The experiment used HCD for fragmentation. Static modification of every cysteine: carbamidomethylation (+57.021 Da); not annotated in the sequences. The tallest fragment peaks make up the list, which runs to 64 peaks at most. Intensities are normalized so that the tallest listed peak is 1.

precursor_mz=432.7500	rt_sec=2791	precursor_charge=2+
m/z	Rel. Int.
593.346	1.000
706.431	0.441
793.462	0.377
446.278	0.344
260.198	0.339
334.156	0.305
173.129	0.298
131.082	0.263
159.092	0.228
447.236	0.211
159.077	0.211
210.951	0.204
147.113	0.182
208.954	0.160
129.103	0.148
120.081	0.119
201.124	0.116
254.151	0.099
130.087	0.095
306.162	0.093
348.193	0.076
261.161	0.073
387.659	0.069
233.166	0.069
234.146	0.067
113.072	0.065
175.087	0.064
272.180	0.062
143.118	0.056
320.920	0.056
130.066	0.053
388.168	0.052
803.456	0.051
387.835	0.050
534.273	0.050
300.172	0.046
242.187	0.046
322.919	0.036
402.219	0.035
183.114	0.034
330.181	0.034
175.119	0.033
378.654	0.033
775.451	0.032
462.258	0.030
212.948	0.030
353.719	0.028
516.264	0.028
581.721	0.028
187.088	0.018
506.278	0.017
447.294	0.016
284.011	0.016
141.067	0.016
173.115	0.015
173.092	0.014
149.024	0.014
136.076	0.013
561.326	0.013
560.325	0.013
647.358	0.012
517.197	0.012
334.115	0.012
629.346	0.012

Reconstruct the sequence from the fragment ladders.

The precursor ion (m/z 432.7500, charge 2+) has a neutral mass of 863.485 Da.

y ladder, starting at 19.018 for water plus a proton, read from the C-terminus:
y1 147.113: +128.095 = K
y2 260.198: +113.085 = L/I
y3 446.278: +186.080 = W
y4 593.346: +147.068 = F
y5 706.431: +113.085 = L/I
y6 793.462: +87.031 = S
From the final y ion to the full peptide (MH+): 71.03 = A

ASIFWLK is the matched peptide, and its calculated mass is 863.491 Da. These steps cannot tell L from I.

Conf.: 90%
Fragment assignments: 120.081 [Imm-F], 129.103 [y(1)-H2O], 130.087 [y(1)-NH3], 131.082 [a(2)], 141.067 [b(2)-H2O], 147.113 [y(1)], 159.077 [b(2)], 159.092 [Imm-W], 173.129 [int. SI-CO], 183.114 [int. SI-H2O], 201.124 [int. SI], 233.166 [int. IF-CO], 242.187 [y(2)-H2O], 254.151 [b(3)-H2O], 260.198 [y(2)], 261.161 [int. IF], 300.172 [int. WL], 306.162 [int. FW-CO], 330.181 [int. SIF-H2O], 334.156 [int. FW], 348.193 [int. SIF], 353.719 [y(5) 2+], 446.278 [y(3)], 534.273 [int. SIFW], 560.325 [int. IFWL], 593.346 [y(4)], 706.431 [y(5)], 775.451 [y(6)-H2O], 793.462 [y(6)]